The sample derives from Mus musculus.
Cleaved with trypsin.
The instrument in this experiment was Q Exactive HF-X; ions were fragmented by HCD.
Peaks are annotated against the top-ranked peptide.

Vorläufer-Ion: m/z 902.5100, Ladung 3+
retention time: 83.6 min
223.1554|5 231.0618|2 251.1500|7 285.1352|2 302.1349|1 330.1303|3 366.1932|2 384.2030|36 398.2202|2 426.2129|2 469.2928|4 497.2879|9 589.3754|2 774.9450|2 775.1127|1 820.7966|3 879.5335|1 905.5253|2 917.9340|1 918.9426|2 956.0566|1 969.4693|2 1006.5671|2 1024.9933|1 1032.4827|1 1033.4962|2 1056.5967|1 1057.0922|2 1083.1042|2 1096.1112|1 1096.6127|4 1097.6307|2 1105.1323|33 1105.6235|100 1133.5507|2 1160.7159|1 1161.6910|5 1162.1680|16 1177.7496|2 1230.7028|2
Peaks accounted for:
366.1932: b3-H2O
384.2030: b3
398.2202: int FHL
469.2928: a4
497.2879: b4
589.3754: y10^2+
774.9450: y14^2+
879.5335: y7-NH3
1056.5967: y19^2+
1057.0922: y19^2+ isotope
1096.1112: y20-H2O^2+
1096.6127: y20-NH3^2+
1105.1323: y20^2+
1160.7159: y10-NH3
1177.7496: y10
Top candidate: VFHLPTTTFIGGQEPALPLREIIR
Reliability: 60%